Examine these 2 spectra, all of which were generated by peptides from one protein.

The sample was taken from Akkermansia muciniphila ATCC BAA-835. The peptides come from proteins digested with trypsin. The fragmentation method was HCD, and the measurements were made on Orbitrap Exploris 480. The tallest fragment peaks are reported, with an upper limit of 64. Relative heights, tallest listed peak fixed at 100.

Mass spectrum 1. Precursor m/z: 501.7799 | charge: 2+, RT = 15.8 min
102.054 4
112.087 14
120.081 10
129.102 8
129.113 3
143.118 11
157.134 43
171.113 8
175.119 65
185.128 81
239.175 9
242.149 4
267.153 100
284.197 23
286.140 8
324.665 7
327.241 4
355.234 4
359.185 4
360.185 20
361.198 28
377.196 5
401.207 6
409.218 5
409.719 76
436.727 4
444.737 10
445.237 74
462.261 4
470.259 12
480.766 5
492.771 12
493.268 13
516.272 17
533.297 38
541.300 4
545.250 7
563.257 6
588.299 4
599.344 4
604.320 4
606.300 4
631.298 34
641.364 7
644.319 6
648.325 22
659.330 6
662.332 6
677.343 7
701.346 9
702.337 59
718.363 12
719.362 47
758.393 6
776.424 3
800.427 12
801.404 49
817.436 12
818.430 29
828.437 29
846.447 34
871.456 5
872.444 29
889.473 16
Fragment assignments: {"175.119": "y1", "462.261": "y3", "533.297": "y4", "267.153": "y4++", "648.325": "y5", "324.665": "y5++", "719.362": "y6", "360.185": "y6++", "818.430": "y7", "409.719": "y7++", "889.473": "y8", "445.237": "y8++", "185.128": "b2", "284.197": "b3", "355.234": "b4", "470.259": "b5", "541.300": "b6", "828.437": "b8", "516.272": "y4-NH3", "631.298": "y5-NH3", "701.346": "y6-H2O", "702.337": "y6-NH3", "800.427": "y7-H2O", "801.404": "y7-NH3", "401.207": "y7-NH3++", "871.456": "y8-H2O", "872.444": "y8-NH3", "436.727": "y8-NH3++", "157.134": "a2", "327.241": "a4", "492.771": "parent-H2O++", "493.268": "parent-NH3++", "143.118": "int(AV-CO)", "171.113": "int(AV)", "242.149": "int(AVA)", "286.140": "int(VAD)", "359.185": "int(AMR)", "112.087": "imm R-NH3", "129.113": "imm R"}
Best match: LAVADAMRR (0.99)
Probable second peptide in the scan: LAVNKDWR, 2+, precursor 501.28. Ions: y2 361.198, y4 604.320, b6 641.364, y5 718.363, y6 817.436

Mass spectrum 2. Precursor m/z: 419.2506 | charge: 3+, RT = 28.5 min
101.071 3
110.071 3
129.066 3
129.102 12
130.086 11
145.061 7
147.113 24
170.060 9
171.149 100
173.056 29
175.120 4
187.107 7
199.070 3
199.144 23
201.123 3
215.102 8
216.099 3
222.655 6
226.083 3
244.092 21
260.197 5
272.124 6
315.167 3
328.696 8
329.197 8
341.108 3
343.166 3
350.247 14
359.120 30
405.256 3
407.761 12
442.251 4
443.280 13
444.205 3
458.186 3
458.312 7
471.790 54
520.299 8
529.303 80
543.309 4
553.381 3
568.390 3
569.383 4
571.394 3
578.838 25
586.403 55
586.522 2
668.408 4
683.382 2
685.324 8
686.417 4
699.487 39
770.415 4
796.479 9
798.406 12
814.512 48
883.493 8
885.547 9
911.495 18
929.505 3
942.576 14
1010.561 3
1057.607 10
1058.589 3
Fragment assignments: {"147.113": "y1", "260.197": "y2", "586.403": "y5", "699.487": "y6", "350.247": "y6++", "814.512": "y7", "407.761": "y7++", "885.547": "y8", "443.280": "y8++", "942.576": "y9", "471.790": "y9++", "1057.607": "y10", "529.303": "y10++", "578.838": "y11++", "199.144": "b2", "129.102": "y1-H2O", "130.086": "y1-NH3", "520.299": "y10-H2O++", "171.149": "a2", "101.071": "int(GA-CO)", "129.066": "int(GA)", "145.061": "int(DG-CO)", "173.056": "int(DG)", "187.107": "int(VD-CO)", "215.102": "int(VD)", "244.092": "int(DGA)", "272.124": "int(VDG)", "359.120": "int(DGAD)"}
Best match: VVDGADIGRLLK (0.99)

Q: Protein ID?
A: Dihydrolipoamide acetyltransferase component of pyruvate dehydrogenase complex (Amuc_0885, B2UQI3).

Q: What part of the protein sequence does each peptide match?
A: LAVADAMRR (216-224), VVDGADIGRLLK (401-412).

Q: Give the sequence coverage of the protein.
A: Out of 424 residues, 21; that is 5%.